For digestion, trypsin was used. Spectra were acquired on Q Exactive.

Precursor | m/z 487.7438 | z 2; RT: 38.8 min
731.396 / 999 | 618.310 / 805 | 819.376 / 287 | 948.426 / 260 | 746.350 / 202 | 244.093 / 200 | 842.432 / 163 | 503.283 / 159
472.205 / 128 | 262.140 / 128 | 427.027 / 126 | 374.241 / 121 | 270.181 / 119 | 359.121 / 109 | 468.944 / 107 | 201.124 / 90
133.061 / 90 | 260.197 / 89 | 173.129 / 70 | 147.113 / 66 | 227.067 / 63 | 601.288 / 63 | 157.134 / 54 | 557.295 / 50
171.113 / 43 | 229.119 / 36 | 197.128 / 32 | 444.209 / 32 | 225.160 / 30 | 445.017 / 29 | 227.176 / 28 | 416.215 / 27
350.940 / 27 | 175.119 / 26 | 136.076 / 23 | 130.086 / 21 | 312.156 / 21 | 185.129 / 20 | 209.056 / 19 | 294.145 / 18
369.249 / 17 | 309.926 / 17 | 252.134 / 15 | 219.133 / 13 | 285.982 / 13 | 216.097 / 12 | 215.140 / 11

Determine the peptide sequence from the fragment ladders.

Precursor m/z 487.7438, charge 2+, neutral mass 973.473 Da.

In the y series, reading runs from the C-terminus and begins at water plus a proton (19.018):
y1 147.113: +128.095 = K
y2 260.197: +113.084 = L/I
y3 374.241: +114.044 = N
y4 503.283: +129.042 = E
y5 618.310: +115.027 = D
y6 731.396: +113.086 = L/I
From the last y ion to the intact peptide (MH+): 243.08 = a gap that may be D + Q, or E + N, or G + W (this step gives no order)

Series: b; read from: N-terminus; start: a proton (1.007):
b2 244.093: +243.086 = a gap that may be D + Q, or E + N, or G + W (this step gives no order)
b4 472.205: +228.112 = a gap that may be D + L/I, or E + V, or M + P (this step gives no order)

Reading, N- to C-terminus: [gap 243.086]LDENLK (unresolved stretches are given as masses). L = Leu or Ile.

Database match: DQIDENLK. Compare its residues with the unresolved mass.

- DQ: calculated 243.086, observed 243.086
Total: 973.472 Da calculated, 973.473 Da from the precursor.

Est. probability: 99%
Marked peaks: {"130.086": "y1-NH3", "147.113": "y1", "201.124": "int ID-CO", "216.097": "a2", "227.067": "b2-NH3", "229.119": "int ID", "244.093": "b2", "260.197": "y2", "359.121": "int DEN", "374.241": "y3", "444.209": "a4", "472.205": "b4", "503.283": "y4", "601.288": "y5-NH3", "618.310": "y5", "731.396": "y6", "842.432": "y7-NH3"}